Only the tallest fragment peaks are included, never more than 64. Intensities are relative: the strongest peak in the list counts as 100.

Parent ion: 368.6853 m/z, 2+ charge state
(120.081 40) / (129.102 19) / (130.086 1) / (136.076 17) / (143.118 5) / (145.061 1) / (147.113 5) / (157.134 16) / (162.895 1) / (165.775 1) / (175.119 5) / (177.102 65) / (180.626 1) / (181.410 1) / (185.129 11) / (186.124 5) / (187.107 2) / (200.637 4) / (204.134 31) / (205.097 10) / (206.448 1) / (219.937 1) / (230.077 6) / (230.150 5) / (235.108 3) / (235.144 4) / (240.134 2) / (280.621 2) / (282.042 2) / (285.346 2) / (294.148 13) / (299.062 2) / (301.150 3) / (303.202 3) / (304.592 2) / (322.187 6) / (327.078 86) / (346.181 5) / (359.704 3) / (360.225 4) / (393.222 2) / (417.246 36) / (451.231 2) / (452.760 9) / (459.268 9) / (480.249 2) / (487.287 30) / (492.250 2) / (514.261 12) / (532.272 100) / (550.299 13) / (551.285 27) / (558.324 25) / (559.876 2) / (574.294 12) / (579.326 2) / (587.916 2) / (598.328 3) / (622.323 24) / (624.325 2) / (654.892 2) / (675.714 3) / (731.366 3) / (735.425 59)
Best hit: GFDGGVGK
Estimated confidence: 0.99
Also possible: none in contention
Formula: C32H49N9O11
Monoisotopic mass: 735.3552 Da
Precursor mass error: +1.2 ppm
Intensity explained: 43%
Backbone bonds with an ion: 6 of 7
Observed mass: 735.356 Da
Peak assignments: 120.081 Imm-F | 129.102 y1-H2O | 130.086 y1-NH3 | 147.113 y1 | 177.102 a2 | 186.124 y2-H2O | 187.107 y2-NH3 | 204.134 y2 | 205.097 b2 | 230.077 internal-DGG | 303.202 y3 | 360.225 y4 | 417.246 y5 | 514.261 y6-H2O | 532.272 y6

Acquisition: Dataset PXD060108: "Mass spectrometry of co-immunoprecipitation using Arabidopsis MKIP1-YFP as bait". The sample was taken from Arabidopsis thaliana. Experimental condition: strain: Col-0; extract: anti-YFP co-immunoprecipitate. Digestion: trypsin. The mass spectrometer was Q Exactive. Fragment m/z values are singly charged equivalents where a charge could be assigned, and as recorded otherwise.